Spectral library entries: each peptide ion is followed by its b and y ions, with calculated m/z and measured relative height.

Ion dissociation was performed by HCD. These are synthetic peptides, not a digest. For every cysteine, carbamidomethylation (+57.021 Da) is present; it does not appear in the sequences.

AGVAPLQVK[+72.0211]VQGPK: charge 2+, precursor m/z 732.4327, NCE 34
#1 [129.066,4] b2
#2 [147.113,7] y1
#3 [228.134,75] b3
#4 [244.166,5] y2
#5 [299.171,13] b4
#6 [301.187,15] y3
#7 [396.224,2] b5
#8 [429.246,20] y4
#9 [478.282,2] y8(2+)
#10 [509.308,3] b6
#11 [528.314,22] y5
#12 [534.824,1] y9(2+)
#13 [583.351,36] y10(2+)
#14 [618.869,11] y11(2+)
#15 [637.367,1] b7
#16 [728.430,33] y6
#17 [827.499,44] y7
#18 [955.557,45] y8
#19 [1068.641,26] y9
#20 [1165.694,100] y10
#21 [1236.731,10] y11

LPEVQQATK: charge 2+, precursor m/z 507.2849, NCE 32
#1 [147.113,39] y1
#2 [211.144,44] b2
#3 [248.160,4] y2
#4 [319.198,3] y3
#5 [340.187,7] b3
#6 [402.217,1] y7(2+)
#7 [439.255,1] b4
#8 [447.256,5] y4
#9 [450.743,100] y8(2+)
#10 [567.314,1] b5
#11 [575.315,7] y5
#12 [674.383,17] y6
#13 [766.409,1] b7
#14 [803.426,30] y7
#15 [867.457,1] b8
#16 [900.479,21] y8

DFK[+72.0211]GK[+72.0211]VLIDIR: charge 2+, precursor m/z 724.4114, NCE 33
#1 [175.119,13] y1
#2 [263.103,5] b2
#3 [288.203,83] y2
#4 [403.230,20] y3
#5 [463.219,31] b3
#6 [516.314,13] y4
#7 [520.240,4] b4
#8 [593.364,5] y9(2+)
#9 [629.398,30] y5
#10 [666.898,1] y10(2+)
#11 [720.356,5] b5
#12 [728.466,35] y6
#13 [819.425,2] b6
#14 [928.583,16] y7
#15 [932.509,1] b7
#16 [985.604,100] y8
#17 [1160.620,1] b9
#18 [1185.720,17] y9

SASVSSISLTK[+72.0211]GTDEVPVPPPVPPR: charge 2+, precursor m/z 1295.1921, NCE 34
#1 [175.119,16] y1
#2 [246.108,5] b3
#3 [272.172,4] y2
#4 [345.177,5] b4
#5 [369.224,28] y3
#6 [662.398,9] y6
#7 [759.451,100] y7
#8 [955.572,54] y9
#9 [1054.641,8] y10
#10 [1183.683,12] y11
#11 [1298.710,6] y12
#12 [1399.758,10] y13
#13 [1456.779,28] y14
#14 [1656.896,12] y15
#15 [1757.943,17] y16
#16 [1958.059,5] y18

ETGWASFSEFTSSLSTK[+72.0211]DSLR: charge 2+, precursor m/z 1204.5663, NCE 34
#1 [175.119,67] y1
#2 [288.119,19] b3
#3 [288.203,14] y2
#4 [375.235,100] y3
#5 [474.198,15] b4
#6 [490.262,31] y4
#7 [545.235,23] b5
#8 [690.378,24] y5
#9 [791.426,24] y6
#10 [878.458,78] y7
#11 [991.542,33] y8
#12 [1078.574,52] y9
#13 [1165.606,86] y10
#14 [1266.654,90] y11
#15 [1413.722,82] y12
#16 [1542.765,41] y13
#17 [1629.797,85] y14
#18 [1776.865,29] y15
#19 [1863.897,44] y16
#20 [1934.934,26] y17

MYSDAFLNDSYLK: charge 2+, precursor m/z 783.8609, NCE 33
#1 [147.113,19] y1
#2 [260.197,16] y2
#3 [295.111,37] b2
#4 [382.143,12] b3
#5 [423.260,15] y3
#6 [497.170,8] b4
#7 [510.292,35] y4
#8 [568.207,4] b5
#9 [625.319,22] y5
#10 [739.362,49] y6
#11 [852.446,62] y7
#12 [999.515,55] y8
#13 [1070.552,42] y9
#14 [1185.579,27] y10
#15 [1272.611,100] y11
#16 [1435.674,14] y12